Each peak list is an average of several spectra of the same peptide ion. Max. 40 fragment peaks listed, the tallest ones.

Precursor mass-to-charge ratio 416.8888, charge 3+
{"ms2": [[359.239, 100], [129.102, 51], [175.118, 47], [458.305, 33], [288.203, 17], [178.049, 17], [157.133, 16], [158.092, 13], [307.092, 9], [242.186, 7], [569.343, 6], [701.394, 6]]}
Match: WM(ox)VDSRVALR [90%]
Modified residues: oxidation on M2 | Intensity explained: 65% | Backbone bonds with an ion: 4 of 9 | Protein: Ankyrin repeat- and BTB/POZ domain-containing protein 3 (ABTB3, A6QL63) | Location: 219-228
Ion assignments: 158.092 [y1-NH3], 175.118 [y1], 288.203 [y2], 359.239 [y3], 458.305 [y4]

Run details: In terms of species, the sample is from Homo sapiens. The technique used to fragment the peptides was HCD.